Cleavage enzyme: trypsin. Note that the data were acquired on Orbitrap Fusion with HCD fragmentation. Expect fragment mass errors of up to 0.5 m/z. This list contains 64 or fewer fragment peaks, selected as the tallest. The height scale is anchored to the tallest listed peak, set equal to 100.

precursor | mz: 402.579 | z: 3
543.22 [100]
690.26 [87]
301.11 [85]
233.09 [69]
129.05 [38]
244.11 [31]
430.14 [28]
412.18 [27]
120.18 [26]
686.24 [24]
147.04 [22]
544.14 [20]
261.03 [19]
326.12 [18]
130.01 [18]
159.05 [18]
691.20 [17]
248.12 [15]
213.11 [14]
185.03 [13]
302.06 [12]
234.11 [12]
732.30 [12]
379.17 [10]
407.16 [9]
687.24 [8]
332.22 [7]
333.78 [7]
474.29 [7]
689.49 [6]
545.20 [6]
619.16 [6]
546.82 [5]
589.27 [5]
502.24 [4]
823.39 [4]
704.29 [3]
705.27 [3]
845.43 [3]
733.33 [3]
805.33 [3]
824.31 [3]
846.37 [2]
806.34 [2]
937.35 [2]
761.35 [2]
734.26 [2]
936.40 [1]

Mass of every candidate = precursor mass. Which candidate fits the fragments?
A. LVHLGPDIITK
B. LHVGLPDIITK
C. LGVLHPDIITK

Answer: C, LGVLHPDIITK.

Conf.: confident, 99%
Fragment assignments: 147.04 (y1), 248.12 (y2), 474.29 (y4), 589.27 (y5), 686.24 (y6), 823.39 (y7), 412.18 (y7^2+), 936.40 (y8), 546.82 (y10^2+), 261.03 (b5^2+), 732.30 (b7), 845.43 (b8), 129.05 (y1-H2O), 805.33 (y7-H2O), 502.24 (b5-H2O), 687.24 (y6 iso1), 733.33 (b7 iso1), 824.31 (y7 iso1)